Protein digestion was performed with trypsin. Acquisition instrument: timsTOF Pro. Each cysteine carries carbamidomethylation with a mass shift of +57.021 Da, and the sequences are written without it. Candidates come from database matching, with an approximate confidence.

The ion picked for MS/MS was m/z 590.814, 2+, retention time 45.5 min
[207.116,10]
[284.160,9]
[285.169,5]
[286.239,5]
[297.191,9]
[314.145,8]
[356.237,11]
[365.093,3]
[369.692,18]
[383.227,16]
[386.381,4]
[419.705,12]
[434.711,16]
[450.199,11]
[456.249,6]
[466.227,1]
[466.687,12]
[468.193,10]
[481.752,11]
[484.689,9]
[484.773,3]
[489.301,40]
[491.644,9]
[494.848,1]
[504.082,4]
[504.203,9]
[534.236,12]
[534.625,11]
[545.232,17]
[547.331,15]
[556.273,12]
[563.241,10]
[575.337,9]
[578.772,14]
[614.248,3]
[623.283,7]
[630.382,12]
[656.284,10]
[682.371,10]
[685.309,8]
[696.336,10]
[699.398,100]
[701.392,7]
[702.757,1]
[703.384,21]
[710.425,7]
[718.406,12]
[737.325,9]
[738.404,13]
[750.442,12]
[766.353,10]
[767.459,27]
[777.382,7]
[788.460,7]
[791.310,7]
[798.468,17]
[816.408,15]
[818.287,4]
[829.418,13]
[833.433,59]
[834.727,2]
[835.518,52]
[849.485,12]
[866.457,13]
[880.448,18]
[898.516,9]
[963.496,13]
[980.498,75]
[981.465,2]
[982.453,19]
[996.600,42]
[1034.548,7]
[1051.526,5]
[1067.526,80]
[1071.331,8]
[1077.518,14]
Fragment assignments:
- 481.752: y9-H2O++
- 489.301: y5+
- 718.406: y7+
- 816.408: y8-NH3+
- 833.433: y8+
- 980.498: y9+
- 1067.526: y10+
Ranked matches: {"LSFDQTASLAK": 0.99}
Elemental formula: C52H85N13O18
Matched intensity: 26%
Bond coverage: 5 of 10
Residues the ladder does not order: Q5-T6, A7-K11
Probably mixed in: SPVVVPAGVEVK (2+), giving b3+ 284.160, b4+ 383.227, y7+ 699.398, y8+ 798.468, y10+ 996.600